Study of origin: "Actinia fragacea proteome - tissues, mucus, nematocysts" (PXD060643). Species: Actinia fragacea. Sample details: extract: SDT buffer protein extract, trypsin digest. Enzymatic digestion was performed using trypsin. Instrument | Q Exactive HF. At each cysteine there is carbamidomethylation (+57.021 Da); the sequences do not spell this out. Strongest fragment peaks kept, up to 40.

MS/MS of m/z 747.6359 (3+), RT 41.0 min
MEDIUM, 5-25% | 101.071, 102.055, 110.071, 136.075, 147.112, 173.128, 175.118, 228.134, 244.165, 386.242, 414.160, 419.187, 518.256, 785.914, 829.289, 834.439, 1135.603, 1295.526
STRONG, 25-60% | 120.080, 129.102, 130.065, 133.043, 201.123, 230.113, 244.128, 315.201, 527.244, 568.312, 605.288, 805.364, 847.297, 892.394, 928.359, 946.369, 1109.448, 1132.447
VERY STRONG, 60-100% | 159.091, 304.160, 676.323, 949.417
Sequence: ETDGHCFVWCGSEASVDER
How sure: very high, 99%
Modified residues: only the fixed ones; Formula: C92H133N27O35S2; Precursor mass error: -1.8 ppm; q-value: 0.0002; Protein match: Gelsolin-like protein 1 isoform X1 (LOC116300252, A0A6P8IE70); Residues: 314-332; Observed mass: 2239.886 Da; Order taken from the database: E1-F7
Assigned peaks: 102.055 is a1 | 110.071 is imm. H | 120.080 is imm. F | 133.043 is imm. C(cam) | 159.091 is imm. W | 175.118 is y1 | 304.160 is y2 | 419.187 is y3 | 518.256 is y4 | 605.288 is y5 | 676.323 is y6 | 805.364 is y7 | 829.289 is b7-H2O | 847.297 is b7 | 892.394 is y8 | 928.359 is b8-H2O | 946.369 is b8 | 949.417 is y9 | 1109.448 is y10 | 1132.447 is b9 | 1295.526 is y11